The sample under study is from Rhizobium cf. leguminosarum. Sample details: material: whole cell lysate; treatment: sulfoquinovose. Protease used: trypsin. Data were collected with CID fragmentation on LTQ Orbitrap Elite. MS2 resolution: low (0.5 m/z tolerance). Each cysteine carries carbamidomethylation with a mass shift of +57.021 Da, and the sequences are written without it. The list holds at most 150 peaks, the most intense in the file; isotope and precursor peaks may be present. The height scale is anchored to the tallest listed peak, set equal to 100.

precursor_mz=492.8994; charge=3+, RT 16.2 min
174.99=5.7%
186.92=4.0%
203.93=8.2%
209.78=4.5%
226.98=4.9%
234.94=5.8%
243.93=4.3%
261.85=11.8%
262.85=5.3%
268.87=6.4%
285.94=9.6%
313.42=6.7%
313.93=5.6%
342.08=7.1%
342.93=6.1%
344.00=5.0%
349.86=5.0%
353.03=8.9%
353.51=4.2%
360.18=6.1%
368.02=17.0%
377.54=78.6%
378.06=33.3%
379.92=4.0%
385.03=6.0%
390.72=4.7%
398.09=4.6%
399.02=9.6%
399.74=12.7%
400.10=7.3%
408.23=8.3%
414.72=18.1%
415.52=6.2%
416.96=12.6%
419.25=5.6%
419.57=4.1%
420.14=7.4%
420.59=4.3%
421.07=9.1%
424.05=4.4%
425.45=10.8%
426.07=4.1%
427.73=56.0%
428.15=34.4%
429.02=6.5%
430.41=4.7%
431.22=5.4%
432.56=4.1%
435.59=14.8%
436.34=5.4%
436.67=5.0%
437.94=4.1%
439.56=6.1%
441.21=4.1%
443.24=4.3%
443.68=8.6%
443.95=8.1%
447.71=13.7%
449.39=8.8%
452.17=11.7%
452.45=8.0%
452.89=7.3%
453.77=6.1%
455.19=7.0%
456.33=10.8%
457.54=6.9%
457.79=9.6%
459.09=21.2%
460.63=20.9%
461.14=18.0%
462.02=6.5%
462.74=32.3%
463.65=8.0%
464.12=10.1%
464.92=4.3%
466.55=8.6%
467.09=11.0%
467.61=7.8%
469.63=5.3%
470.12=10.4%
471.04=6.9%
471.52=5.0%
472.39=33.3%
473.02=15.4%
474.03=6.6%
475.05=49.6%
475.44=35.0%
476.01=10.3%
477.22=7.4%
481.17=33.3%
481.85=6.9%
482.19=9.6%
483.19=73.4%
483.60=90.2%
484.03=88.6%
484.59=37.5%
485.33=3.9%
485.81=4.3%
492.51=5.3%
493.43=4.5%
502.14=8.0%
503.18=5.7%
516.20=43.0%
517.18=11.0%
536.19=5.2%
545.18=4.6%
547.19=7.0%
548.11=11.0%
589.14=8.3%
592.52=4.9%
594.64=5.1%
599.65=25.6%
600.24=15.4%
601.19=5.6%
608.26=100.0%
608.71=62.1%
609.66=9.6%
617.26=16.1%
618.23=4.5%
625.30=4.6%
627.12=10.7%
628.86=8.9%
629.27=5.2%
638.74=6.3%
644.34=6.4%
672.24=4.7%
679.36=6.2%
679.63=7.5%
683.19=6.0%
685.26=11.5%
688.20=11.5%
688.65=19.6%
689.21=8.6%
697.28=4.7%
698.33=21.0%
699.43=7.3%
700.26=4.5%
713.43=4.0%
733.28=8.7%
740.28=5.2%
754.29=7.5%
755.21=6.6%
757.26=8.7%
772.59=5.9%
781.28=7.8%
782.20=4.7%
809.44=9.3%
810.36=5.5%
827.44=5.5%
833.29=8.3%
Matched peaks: y2 +GK at 203.93, y5 +AIA at 459.09, y6 +G at 516.20, y7 +Q at 644.34, y12^2 at 608.26, b2 +TC at 261.85, b4 +GR at 475.05, b6^2 +DD at 353.03, b7 +Q at 833.29, b8^2 +Q at 481.17, y13^2 or b6-NH3 at 688.20, y6 M+1 at 517.18
Leading candidate: TCGRDDQQGAIAGK
Match confidence: 0.98
PTMs: only the fixed ones
Elemental formula: C57H97N21O23S
Calculated monoisotopic mass: 1475.6787 Da
Precursor mass error: -1.6 ppm
Cleavages seen: 7 of 13
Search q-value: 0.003
Measured neutral mass: 1475.676 Da
Order not shown by the fragments: T1-C2, G3-R4, A10-A12, G13-K14